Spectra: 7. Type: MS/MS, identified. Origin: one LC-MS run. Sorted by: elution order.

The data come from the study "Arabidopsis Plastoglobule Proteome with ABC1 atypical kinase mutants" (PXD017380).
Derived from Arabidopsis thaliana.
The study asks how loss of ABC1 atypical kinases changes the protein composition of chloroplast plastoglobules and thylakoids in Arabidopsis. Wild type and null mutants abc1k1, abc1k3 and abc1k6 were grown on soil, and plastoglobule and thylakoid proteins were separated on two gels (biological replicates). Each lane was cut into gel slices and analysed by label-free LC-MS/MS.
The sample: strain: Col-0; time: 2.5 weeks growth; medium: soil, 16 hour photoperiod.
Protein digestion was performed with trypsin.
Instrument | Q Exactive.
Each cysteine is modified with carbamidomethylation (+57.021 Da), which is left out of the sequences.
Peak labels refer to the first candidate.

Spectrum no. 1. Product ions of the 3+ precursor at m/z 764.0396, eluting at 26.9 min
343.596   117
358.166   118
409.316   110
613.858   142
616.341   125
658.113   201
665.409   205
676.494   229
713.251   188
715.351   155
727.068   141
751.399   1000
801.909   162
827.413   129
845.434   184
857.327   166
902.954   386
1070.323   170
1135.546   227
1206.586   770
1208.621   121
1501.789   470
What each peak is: y10 at 1135.546, y11 at 1206.586, y14 at 1501.789, y14^2 at 751.399, y15^2 at 801.909, y16^2 at 845.434, y17^2 at 902.954, b3 at 358.166, y6-H2O at 616.341
Putative peptide: VEEQDSTPVVAEDKETVASEK - fairly high, 90%

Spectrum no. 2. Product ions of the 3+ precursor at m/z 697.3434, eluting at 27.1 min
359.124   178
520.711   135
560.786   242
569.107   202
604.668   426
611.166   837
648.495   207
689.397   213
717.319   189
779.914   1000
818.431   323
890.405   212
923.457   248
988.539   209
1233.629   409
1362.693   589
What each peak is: y6 at 689.397, y7 at 818.431, y9 at 988.539, y12 at 1233.629, y13 at 1362.693, y15^2 at 779.914, y18^2 at 923.457, b3 at 359.124
Putative peptide: DQDATPVESSAAVETSTRPK selected as M+1 - fairly high, 90%

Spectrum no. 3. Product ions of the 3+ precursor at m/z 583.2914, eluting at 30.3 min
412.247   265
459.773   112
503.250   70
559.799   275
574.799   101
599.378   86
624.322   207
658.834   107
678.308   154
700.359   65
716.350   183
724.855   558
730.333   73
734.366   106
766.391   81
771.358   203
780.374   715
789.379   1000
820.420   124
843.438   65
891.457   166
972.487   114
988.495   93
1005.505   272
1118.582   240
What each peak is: y5 at 678.308, y6 at 820.420, y7 at 891.457, y8 at 1005.505, y8^2 at 503.250, y9 at 1118.582, y9^2 at 559.799, y10^2 at 624.322, y12^2 at 724.855, y13^2 at 789.379, y11-H2O^2 at 658.834, y12-NH3^2 at 716.350, y13-H2O^2 at 780.374
Putative peptide: GIENSELNAK[Methyl]WSEEK - fairly high, 85%; alternatively something else - very low, 15%

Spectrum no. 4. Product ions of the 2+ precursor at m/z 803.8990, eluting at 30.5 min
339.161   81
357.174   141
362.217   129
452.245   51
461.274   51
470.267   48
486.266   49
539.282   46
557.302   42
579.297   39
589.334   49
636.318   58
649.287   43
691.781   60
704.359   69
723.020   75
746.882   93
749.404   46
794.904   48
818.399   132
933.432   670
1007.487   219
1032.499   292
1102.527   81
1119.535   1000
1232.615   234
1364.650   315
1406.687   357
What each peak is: y4 at 461.274, y5 at 589.334, y6 at 704.359, y7 at 818.399, y8 at 933.432, y9 at 1032.499, y10 at 1119.535, y11 at 1232.615, y13 at 1406.687, b4-H2O at 357.174, b5-H2O at 470.267, b6-H2O at 557.302, precursor-H2O^2 at 794.904
Putative peptide: SISSLSVN[Deamidated]NDQVSQK - fairly high, 95%; alternatively SISSLSVNN[Deamidated]DQVSQK - very low, 5%
These differ only in where the modification sits.

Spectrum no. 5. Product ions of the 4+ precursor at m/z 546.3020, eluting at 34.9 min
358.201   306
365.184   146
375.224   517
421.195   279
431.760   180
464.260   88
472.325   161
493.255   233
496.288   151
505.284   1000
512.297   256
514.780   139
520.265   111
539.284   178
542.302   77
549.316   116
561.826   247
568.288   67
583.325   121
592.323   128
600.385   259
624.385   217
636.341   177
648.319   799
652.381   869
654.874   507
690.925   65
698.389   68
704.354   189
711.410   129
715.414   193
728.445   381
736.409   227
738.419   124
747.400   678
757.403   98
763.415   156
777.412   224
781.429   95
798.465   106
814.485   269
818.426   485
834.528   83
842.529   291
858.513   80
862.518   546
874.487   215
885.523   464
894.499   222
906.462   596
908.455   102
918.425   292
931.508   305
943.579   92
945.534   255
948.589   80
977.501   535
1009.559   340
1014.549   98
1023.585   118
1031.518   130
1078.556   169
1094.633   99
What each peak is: y3 at 421.195, y4 at 520.265, y6 at 648.319, y7 at 747.400, y8 at 818.426, y9 at 931.508, y10 at 1078.556, b7 at 781.429, b8 at 894.499, b9^2 at 496.288, y10-CH4SO at 1014.549, y12-NH3^2 at 636.341, b7-H2O at 763.415, int(PIM[Oxidation]LA) at 542.302, int(PTRPSI) at 652.381
Putative peptide: LEPTRPSIPIM[Oxidation]LAVGAVHQH - high, 98%

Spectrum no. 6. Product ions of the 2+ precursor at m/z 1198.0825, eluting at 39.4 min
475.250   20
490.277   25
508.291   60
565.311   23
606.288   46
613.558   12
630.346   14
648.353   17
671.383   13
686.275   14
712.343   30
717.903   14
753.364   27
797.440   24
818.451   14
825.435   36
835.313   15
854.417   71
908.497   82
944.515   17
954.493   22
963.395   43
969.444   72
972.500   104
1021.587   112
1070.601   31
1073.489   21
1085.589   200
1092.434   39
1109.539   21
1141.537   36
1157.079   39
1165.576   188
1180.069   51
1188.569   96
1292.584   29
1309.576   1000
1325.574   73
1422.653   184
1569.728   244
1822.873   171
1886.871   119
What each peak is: y4 at 475.250, y5 at 606.288, y6 at 753.364, y7 at 854.417, y8 at 969.444, y11 at 1309.576, y12 at 1422.653, y13 at 1569.728, y16 at 1886.871, b5 at 508.291, b6 at 565.311, b7 at 712.343, b8 at 825.435, b9 at 972.500, b10 at 1085.589, y16-CH4SO at 1822.873, b5-H2O at 490.277, b9-CH4SO at 908.497, b9-H2O at 954.493, b10-CH4SO at 1021.587, a8 at 797.440, precursor-CH4SO^2 at 1165.576, precursor-H2O^2 at 1188.569
Putative peptide: LHTGVGM[Oxidation]IFLPQDDTFMQEAK selected as M+1 - high, 99%

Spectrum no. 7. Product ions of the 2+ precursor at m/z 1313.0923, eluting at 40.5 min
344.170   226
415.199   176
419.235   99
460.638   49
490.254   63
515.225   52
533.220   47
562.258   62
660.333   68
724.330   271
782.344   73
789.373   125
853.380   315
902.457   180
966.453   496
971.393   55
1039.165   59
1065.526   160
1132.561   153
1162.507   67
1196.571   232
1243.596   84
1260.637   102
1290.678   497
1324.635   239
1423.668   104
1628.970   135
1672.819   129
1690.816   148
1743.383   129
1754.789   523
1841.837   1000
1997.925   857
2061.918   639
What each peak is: y5 at 490.254, y7 at 724.330, y8 at 853.380, y9 at 966.453, y10 at 1065.526, y11 at 1196.571, y12 at 1324.635, y13 at 1423.668, y16 at 1754.789, y17 at 1841.837, y19 at 2061.918, b4 at 415.199, b5 at 562.258, b7 at 782.344, y7-CH4SO at 660.333, y8-CH4SO at 789.373, y9-CH4SO at 902.457, y11-CH4SO at 1132.561, y19-CH4SO at 1997.925
Putative peptide: SQQAFGYSSEDVQMVIESM[Oxidation]ASQGK selected as M+2 - high, 99%